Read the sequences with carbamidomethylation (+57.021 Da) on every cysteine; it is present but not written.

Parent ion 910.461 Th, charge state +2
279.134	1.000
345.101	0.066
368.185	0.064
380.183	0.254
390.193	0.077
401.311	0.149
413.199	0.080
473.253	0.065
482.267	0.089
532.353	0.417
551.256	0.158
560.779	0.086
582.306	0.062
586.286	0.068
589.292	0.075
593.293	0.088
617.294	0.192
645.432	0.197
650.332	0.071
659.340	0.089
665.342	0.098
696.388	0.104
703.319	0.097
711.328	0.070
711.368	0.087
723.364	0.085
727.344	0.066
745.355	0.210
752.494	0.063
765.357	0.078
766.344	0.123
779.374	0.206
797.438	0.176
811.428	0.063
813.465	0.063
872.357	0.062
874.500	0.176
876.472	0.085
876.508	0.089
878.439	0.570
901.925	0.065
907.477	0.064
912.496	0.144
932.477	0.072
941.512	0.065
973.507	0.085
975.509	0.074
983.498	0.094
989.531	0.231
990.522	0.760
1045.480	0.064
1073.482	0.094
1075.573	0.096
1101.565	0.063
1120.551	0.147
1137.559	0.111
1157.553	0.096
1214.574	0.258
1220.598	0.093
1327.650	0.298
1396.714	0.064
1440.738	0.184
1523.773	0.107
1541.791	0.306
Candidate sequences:
1) LMESGVQPSDIGIITPY (90%)
Chemical formula: C81H130N18O27S
Calculated mass: 1818.9074 Da
Bonds covered: 7 of 16
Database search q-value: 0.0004
Peptide ends: one end was not made by the enzyme
Order not fixed by the main ion series: L1-V6, P8-I11, P16-Y17
Assigned peaks:
279.13  y_2
380.18  y_3
617.29  b_6
727.34  b_7-18
745.36  b_7
1075.57  y_10
1157.55  b_11
1214.57  b_12
1327.65  b_13
1440.74  b_14
1523.77  b_15-18
1541.79  b_15

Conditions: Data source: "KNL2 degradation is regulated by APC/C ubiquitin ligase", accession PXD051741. Sampled organism(s): Arabidopsis thaliana. Conditions of this sample: extract: IgG bead affinity purification, in-gel tryptic digest. Cleavage enzyme: trypsin. The mass spectrometer was maXis.